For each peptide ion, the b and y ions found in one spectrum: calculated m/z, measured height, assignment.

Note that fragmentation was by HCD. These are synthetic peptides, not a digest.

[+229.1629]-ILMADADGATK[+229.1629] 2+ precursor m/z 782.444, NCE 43
1) 343.254;100 (b1)
2) 376.276;33 (y1)
3) 456.338;60 (b2)
4) 477.323;21 (y2)
5) 548.361;6 (y3)
6) 587.379;25 (b3)
7) 605.382;39 (y4)
8) 658.416;7 (b4)
9) 720.409;6 (y5)
10) 791.446;13 (y6)
11) 844.480;2 (b6)
12) 906.473;4 (y7)
13) 959.507;10 (b7)
14) 977.510;5 (y8)
15) 1016.528;4 (b8)
16) 1087.566;2 (b9)
17) 1108.551;4 (y9)
18) 1221.635;4 (y10)

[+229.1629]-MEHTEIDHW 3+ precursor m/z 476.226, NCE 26
1) 205.097;47 (y1)
2) 314.160;66 (b3²⁺)
3) 342.156;21 (y2)
4) 361.211;7 (b1)
5) 364.684;30 (b4²⁺)
6) 400.682;9 (y6²⁺)
7) 429.205;32 (b5²⁺)
8) 457.183;11 (y3)
9) 469.212;5 (y7²⁺)
10) 485.747;8 (b6²⁺)
11) 490.253;96 (b2)
12) 543.260;100 (b7²⁺)
13) 570.267;30 (y4)
14) 611.790;68 (b8²⁺)
15) 627.312;42 (b3)
16) 699.310;40 (y5)
17) 728.360;6 (b4)
18) 800.357;51 (y6)
19) 857.402;11 (b5)
20) 970.487;11 (b6)
21) 1085.513;71 (b7)

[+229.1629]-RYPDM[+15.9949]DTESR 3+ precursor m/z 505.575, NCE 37
1) 175.119;23 (y1)
2) 193.639;16 (b1²⁺)
3) 262.151;68 (y2)
4) 275.171;6 (b2²⁺)
5) 381.211;100 (b4²⁺)
6) 386.271;4 (b1)
7) 391.194;15 (y3)
8) 492.241;44 (y4)
9) 512.242;12 (b6²⁺)
10) 607.268;21 (y5)
11) 627.287;5 (b8²⁺)
12) 754.304;5 (y6)

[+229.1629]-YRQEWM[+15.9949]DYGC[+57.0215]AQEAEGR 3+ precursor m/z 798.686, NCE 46
1) 175.119;65 (y1)
2) 181.095;2 (y3²⁺)
3) 232.140;100 (y2)
4) 275.171;33 (b2²⁺)
5) 339.200;13 (b3²⁺)
6) 361.183;8 (y3)
7) 393.234;31 (b1)
8) 403.722;45 (b4²⁺)
9) 432.220;47 (y4)
10) 496.761;10 (b5²⁺)
11) 549.335;35 (b2)
12) 561.263;18 (y5)
13) 570.279;3 (b6²⁺)
14) 627.792;10 (b7²⁺)
15) 689.321;13 (y6)
16) 709.324;2 (b8²⁺)
17) 737.835;4 (b9²⁺)
18) 760.358;29 (y7)
19) 806.436;22 (b4)
20) 920.389;10 (y8)
21) 977.411;23 (y9)
22) 992.515;4 (b5)
23) 1140.474;22 (y10)
24) 1255.501;6 (y11)

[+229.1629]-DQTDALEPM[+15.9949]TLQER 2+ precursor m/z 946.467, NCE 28
1) 175.119;33 (y1)
2) 345.197;50 (b1)
3) 473.256;17 (b2)
4) 689.330;100 (b4)
5) 760.367;17 (b5)
6) 873.452;33 (b6)
7) 890.440;67 (y7)
8) 1002.494;100 (b7)
9) 1203.604;33 (y10)

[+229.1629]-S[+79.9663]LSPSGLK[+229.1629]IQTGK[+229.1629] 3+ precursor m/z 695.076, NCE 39
1) 376.276;36 (y1)
2) 397.169;39 (b1)
3) 433.297;29 (y2)
4) 510.253;2 (b2)
5) 534.345;42 (y3)
6) 566.876;30 (y6²⁺)
7) 597.285;4 (b3)
8) 623.418;10 (y7²⁺)
9) 651.929;21 (y8²⁺)
10) 654.870;21 (b8²⁺)
11) 711.412;8 (b9²⁺)
12) 743.971;100 (y10²⁺)
13) 775.488;31 (y5)
14) 787.488;49 (y11²⁺)
15) 844.030;28 (y12²⁺)
16) 1132.745;2 (y6)

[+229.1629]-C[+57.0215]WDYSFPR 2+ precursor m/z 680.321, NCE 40
1) 175.119;30 (y1)
2) 272.172;35 (y2)
3) 390.201;38 (b1)
4) 419.240;4 (y3)
5) 506.272;9 (y4)
6) 576.280;10 (b2)
7) 669.336;54 (y5)
8) 691.307;100 (b3)
9) 784.362;3 (y6)
10) 854.370;25 (b4)
11) 941.402;20 (b5)
12) 970.442;6 (y7)

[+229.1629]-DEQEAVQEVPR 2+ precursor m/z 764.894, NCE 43
1) 175.119;68 (y1)
2) 272.172;100 (y2)
3) 345.197;84 (b1)
4) 371.240;57 (y3)
5) 474.240;46 (b2)
6) 500.283;9 (y4)
7) 602.298;41 (b3)
8) 628.341;9 (y5)
9) 727.410;5 (y6)
10) 731.341;76 (b4)
11) 798.447;18 (y7)
12) 802.378;86 (b5)
13) 901.446;32 (b6)
14) 927.489;5 (y8)
15) 1029.505;12 (b7)
16) 1055.548;7 (y9)
17) 1158.548;7 (b8)
18) 1184.591;13 (y10)

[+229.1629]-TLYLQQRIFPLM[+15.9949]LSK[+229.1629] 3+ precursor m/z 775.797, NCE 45
1) 331.218;61 (b1)
2) 376.276;52 (y1)
3) 444.302;60 (b2)
4) 463.308;46 (y2)
5) 566.837;28 (b7²⁺)
6) 576.392;27 (y3)
7) 607.365;100 (b3)
8) 623.379;8 (b8²⁺)
9) 675.412;5 (y9²⁺)
10) 696.914;11 (b9²⁺)
11) 720.449;56 (b4)
12) 723.427;3 (y4)
13) 745.440;6 (b10²⁺)
14) 801.982;6 (b11²⁺)
15) 803.471;2 (y11²⁺)
16) 836.511;1 (y5)
17) 848.508;44 (b5)
18) 875.500;1 (b12²⁺)
19) 975.558;8 (b14²⁺)
20) 976.567;18 (b6)
21) 1132.668;7 (b7)
22) 1245.752;3 (b8)
23) 1349.818;2 (y9)
24) 1392.820;3 (b9)
25) 1950.108;4 (b14)